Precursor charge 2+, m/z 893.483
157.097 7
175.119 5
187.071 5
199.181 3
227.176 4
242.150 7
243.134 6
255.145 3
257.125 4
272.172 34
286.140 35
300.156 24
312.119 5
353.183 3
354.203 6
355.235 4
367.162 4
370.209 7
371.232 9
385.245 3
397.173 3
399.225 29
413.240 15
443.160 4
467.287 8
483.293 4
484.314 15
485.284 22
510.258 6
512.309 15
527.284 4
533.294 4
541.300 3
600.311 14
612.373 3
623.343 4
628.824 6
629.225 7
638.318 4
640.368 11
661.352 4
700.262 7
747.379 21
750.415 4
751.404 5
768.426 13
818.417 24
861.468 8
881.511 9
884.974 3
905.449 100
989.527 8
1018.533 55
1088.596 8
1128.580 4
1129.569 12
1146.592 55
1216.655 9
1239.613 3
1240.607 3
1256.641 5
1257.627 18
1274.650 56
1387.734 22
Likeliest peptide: VGELLQQISAFDNVPR
Confidence: firm
Molecular formula: C79H128N22O25 | Share of listed intensity explained: 86% | Taxon: Cricetulus griseus | Precursor neutral mass: 1784.951 Da | Order not fixed by the main ion series: V1-G2, N13-V14
Annotated peaks: {"b2": 157.10, "y1": 175.12, "int. GE": 187.07, "int. LL-CO": 199.18, "int. LL": 227.18, "int. LQ": 242.15, "int. EL": 243.13, "y2-NH3": 255.15, "int. QQ": 257.13, "y2": 272.17, "b3": 286.14, "int. GEL": 300.16, "int. LLQ": 355.24, "int. LQQ": 370.21, "a4": 371.23, "b4": 399.23, "int. GELL": 413.24, "int. LLQQ": 483.29, "a5": 484.31, "y4": 485.28, "b5": 512.31, "y5": 600.31, "a6": 612.37, "b6-NH3": 623.34, "y11-H2O++": 628.82, "b6": 640.37, "y6": 747.38, "b7-H2O": 750.42, "b7-NH3": 751.40, "b7": 768.43, "y7": 818.42, "b8": 881.51, "p-NH3++": 884.97, "y8": 905.45, "y9": 1018.53, "y10-H2O": 1128.58, "y10-NH3": 1129.57, "y10": 1146.59, "y11-H2O": 1256.64, "y11-NH3": 1257.63, "y11": 1274.65, "y12": 1387.73}

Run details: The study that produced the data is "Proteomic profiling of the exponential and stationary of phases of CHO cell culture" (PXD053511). Material from Cricetulus griseus was analysed. The sample: strain: CHO-K1GS (non-antibody producing); material: cell pellet; medium: CD FortiCHO with 4 mM L-glutamine; treatment: cycloheximide before harvest; dose: 100 µg/ml for 5 min; time: 96 h (exponential phase). Protease: trypsin. MS/MS on Orbitrap Eclipse, fragmentation by HCD.